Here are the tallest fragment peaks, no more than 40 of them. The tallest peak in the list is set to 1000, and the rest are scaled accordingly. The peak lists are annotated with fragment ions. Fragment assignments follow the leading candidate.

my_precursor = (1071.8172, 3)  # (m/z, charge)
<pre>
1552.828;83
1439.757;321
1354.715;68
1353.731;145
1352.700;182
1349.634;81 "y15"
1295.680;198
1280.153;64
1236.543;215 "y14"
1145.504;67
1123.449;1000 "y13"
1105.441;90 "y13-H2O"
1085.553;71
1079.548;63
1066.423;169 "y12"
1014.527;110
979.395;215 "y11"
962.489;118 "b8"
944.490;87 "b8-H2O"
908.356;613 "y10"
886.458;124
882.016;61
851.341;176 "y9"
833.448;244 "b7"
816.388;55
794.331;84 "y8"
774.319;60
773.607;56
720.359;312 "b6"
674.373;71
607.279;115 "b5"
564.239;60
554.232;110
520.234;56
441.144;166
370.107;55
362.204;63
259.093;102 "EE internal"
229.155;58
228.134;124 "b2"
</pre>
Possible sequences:
#1 NITDYLIEEVSAEEEELLGSAGGGDSEDGSK | very likely
Formula: C133H209N33O59; Theoretical neutral mass: 3212.4368 Da; Mass error: -2.2 ppm; Bond coverage: 13 of 30; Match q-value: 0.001; Protein: Serrate RNA effector molecule homolog (srrt, Q66I22); Protein positions: 591-621; Measured neutral mass: 3212.430 Da

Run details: The sample was prepared from Danio rerio. Recorded for this sample: material: regenerating mandible tissue. The protein sample was treated with trypsin for digestion. The instrument was Q Exactive HF. The peak lists were processed by MaxQuant, which moves fragments of known charge to their 1+ m/z.